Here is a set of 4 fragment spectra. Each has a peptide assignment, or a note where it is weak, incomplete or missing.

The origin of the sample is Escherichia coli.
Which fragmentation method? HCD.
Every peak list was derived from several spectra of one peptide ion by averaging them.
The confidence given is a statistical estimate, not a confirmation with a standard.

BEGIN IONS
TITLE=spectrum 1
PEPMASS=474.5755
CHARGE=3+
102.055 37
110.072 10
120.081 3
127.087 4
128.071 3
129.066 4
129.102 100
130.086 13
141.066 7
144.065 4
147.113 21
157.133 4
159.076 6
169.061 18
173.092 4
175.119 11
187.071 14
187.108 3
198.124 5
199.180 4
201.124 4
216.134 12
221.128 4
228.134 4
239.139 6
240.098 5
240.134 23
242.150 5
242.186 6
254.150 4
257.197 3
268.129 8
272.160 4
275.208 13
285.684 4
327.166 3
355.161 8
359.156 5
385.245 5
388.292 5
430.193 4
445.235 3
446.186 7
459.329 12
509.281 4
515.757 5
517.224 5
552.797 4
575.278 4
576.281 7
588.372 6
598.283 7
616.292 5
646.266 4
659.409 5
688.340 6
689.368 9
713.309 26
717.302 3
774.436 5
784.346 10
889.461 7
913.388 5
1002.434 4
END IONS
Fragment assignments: a1 at 102.055 | y1-H2O at 129.102 | y1-NH3 at 130.086 | y1 at 147.113 | a2 at 159.076 | b2-H2O at 169.061 | b2 at 187.071 | y2-H2O at 257.197 | b3-H2O at 268.129 | y2 at 275.208 | y5-H2O 2+ at 285.684 | b4-H2O at 355.161 | y3 at 388.292 | y8 2+ at 445.235 | y4 at 459.329 | y5 at 588.372 | y6 at 659.409 | y7 at 774.436 | y8 at 889.461
Proposed peptide: EGVSK(diox)DDAEALKK (0.99)

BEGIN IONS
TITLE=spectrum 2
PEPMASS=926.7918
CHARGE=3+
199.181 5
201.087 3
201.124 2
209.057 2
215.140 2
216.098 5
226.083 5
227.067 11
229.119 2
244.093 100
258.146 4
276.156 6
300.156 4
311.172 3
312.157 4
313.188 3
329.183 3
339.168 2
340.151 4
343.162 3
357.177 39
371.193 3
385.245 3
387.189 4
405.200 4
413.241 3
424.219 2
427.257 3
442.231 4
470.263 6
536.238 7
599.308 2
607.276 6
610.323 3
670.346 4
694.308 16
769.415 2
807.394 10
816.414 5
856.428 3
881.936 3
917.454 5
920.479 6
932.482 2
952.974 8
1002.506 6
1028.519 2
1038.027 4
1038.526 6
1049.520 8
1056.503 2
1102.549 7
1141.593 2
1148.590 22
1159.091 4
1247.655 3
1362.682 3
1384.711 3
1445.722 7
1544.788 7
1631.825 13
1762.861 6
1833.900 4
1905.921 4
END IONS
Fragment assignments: internal EA at 201.087 | internal IS at 201.124 | a2 at 216.098 | b2-H2O at 226.083 | b2-NH3 at 227.067 | internal VE at 229.119 | b2 at 244.093 | y2-H2O at 258.146 | y2 at 276.156 | internal EAV at 300.156 | internal AVAA at 313.188 | a3 at 329.183 | b3-H2O at 339.168 | b3-NH3 at 340.151 | b3 at 357.177 | internal EAVA at 371.193 | internal LISA at 385.245 | y3-H2O at 387.189 | y3 at 405.200 | internal IEAV at 413.241 | internal IIEA at 427.257 | b4 at 470.263 | y4 at 536.238 | b5 at 599.308 | y5 at 607.276 | b6 at 670.346 | y6 at 694.308 | b7 at 769.415 | y7 at 807.394 | y14-H2O 2+ at 816.414 | y8 at 920.479 | y9 at 1049.520 | y10 at 1148.590 | y11 at 1247.655 | y12 at 1362.682
Proposed peptide: DQIIEAVAAMSVM(cam)DVVELISAMEEK (0.50); or DQIIEAVAAM(cam)SVMDVVELISAMEEK (0.50)
These differ only in where the modification sits.

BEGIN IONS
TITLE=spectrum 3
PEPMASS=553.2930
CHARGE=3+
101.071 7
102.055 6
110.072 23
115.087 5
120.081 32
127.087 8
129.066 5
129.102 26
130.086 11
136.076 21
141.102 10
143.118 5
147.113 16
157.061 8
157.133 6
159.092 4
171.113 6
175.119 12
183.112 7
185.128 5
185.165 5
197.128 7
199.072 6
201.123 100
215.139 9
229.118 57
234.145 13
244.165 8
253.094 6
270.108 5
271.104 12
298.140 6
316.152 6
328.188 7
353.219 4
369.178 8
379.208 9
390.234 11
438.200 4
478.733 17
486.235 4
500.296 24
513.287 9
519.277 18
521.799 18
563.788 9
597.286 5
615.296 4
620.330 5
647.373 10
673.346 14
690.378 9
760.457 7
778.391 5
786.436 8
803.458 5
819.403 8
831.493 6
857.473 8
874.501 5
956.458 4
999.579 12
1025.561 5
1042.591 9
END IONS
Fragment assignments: imm. E at 102.055 | y1-H2O at 129.102 | y1-NH3 at 130.086 | y1 at 147.113 | internal AL-CO at 157.133 | internal AL at 185.128 | a2 at 201.123 | b2 at 229.118 | y2 at 234.145 | b3 at 328.188 | internal PAAL at 353.219 | y4 at 390.234 | y10 2+ at 500.296 | y5 at 519.277 | y6 at 647.373 | y7 at 760.457 | y8 at 831.493 | y10 at 999.579
Proposed peptide: DLVE(co2)SAPAALKEGVSK (0.99)

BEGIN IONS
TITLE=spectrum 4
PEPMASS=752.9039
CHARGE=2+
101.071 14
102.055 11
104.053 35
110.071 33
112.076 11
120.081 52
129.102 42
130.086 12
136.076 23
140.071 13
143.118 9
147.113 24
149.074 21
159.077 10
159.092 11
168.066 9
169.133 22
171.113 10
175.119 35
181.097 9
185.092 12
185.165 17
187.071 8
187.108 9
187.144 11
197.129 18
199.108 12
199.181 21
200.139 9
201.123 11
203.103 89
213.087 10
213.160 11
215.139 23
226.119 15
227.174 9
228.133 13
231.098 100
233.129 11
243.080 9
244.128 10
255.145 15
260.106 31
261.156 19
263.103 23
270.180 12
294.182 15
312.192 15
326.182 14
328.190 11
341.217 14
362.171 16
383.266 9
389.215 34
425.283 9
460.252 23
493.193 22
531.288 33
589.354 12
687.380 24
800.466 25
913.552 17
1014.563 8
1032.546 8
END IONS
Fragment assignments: imm. E at 102.055 | imm. F at 120.081 | y1-H2O at 129.102 | y1-NH3 at 130.086 | y1 at 147.113 | a2 at 203.103 | b2-H2O at 213.087 | b2 at 231.098 | y2-NH3 at 244.128 | y2 at 261.156 | internal DVI at 328.190 | internal LK(fo)A at 341.217 | internal FDV at 362.171 | internal ILK(fo) at 383.266 | y4 at 389.215 | y5 at 460.252 | b4 at 493.193 | y6 at 531.288 | y7 at 687.380 | y8 at 800.466 | y9 at 913.552
Proposed peptide: TEFDVILK(fo)AAGANK (0.99)